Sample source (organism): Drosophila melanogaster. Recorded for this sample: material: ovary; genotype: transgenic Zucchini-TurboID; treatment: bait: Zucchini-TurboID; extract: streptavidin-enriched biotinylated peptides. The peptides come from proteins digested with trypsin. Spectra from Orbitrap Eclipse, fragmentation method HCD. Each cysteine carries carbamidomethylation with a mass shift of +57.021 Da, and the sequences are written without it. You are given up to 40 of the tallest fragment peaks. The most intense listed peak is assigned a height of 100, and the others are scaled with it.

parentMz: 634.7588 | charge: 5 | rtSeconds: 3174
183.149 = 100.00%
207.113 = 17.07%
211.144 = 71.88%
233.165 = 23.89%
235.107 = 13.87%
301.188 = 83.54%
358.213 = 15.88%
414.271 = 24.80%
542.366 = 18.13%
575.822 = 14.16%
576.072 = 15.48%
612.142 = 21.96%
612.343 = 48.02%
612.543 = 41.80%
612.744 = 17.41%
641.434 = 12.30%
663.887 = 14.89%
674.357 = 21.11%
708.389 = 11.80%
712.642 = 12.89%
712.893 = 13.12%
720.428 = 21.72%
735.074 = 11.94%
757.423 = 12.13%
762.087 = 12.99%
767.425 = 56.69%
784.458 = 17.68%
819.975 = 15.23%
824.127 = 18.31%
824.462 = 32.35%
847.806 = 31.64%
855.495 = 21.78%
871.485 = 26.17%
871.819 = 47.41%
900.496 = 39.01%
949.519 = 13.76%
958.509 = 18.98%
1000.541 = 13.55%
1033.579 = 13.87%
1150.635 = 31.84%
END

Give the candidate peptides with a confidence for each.
IPIFSAAGLPHNEIAAQICRQAGLVKLPGK 99%

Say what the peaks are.
301.188 = y3, 414.271 = y4, 542.366 = y5, 641.434 = y6, 663.887 = y12²⁺, 720.428 = y13²⁺, 784.458 = y14²⁺, 819.975 = y15²⁺, 855.495 = y16²⁺, 1033.579 = y19²⁺, 735.074 = y20³⁺, 1150.635 = y21²⁺, 767.425 = y21³⁺, 824.127 = y23³⁺, 847.806 = y24³⁺, 871.485 = y25³⁺, 900.496 = y26³⁺, 949.519 = y27³⁺, 612.142 = y29⁵⁺, 211.144 = b2, 757.423 = b8, 674.357 = b13²⁺, 183.149 = a2, 207.113 = int FS-CO, 235.107 = int FS, 358.213 = int PIF, 612.343 = y29⁵⁺ 13C, 612.543 = y29⁵⁺ 13C2, 612.744 = y29⁵⁺ 13C3, 824.462 = y23³⁺ 13C, 871.819 = y25³⁺ 13C